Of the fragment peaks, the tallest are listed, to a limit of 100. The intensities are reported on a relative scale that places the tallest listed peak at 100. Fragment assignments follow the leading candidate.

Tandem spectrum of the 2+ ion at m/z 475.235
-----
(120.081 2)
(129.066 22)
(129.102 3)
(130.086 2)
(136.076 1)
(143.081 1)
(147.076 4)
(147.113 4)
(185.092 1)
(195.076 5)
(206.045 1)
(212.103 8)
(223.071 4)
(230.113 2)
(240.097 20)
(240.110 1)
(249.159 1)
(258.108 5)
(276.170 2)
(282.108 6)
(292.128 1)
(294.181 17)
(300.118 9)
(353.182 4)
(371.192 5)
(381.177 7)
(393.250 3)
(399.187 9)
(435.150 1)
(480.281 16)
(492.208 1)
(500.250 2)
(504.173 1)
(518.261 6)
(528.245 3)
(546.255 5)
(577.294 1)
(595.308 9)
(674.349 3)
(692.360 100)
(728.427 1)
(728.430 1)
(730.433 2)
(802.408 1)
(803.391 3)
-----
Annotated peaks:
692.360 → y(6)
240.097 → b(2)-H2O
294.181 → y(2)
480.281 → y(4)
399.187 → internal PDSV
595.308 → y(5)
300.118 → internal PDS
282.108 → internal PDS-H2O
258.108 → b(2)
546.255 → internal PDSVF
147.113 → y(1)
393.250 → y(3)
129.102 → y(1)-H2O
674.349 → y(6)-H2O
803.391 → y(7)-NH3
276.170 → y(2)-H2O
230.113 → a(2)
130.086 → y(1)-NH3
120.081 → immonium F
577.294 → y(5)-H2O
802.408 → y(7)-H2O
Rank 1: EQPDSVFK
Conf.: almost certain
Close rivals: n/a
Mods: none; Chemical formula: C42H64N10O15; Calculated mass: 948.4553 Da; Intensity explained: 72%; Backbone bonds with an ion: 6 of 7; Source protein: Carbamate kinase 2 (arcC2, P63555); Position in protein: 145-152; Neutral mass: 948.455 Da; Residues the ladder does not order: E1-Q2

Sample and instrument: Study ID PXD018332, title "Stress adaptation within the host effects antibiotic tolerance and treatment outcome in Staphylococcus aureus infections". This one is from Staphylococcus aureus. Recorded for this sample: extract: insoluble protein fraction, trypsin digest. The peptides result from digestion with trypsin. The instrument in this experiment was Q Exactive.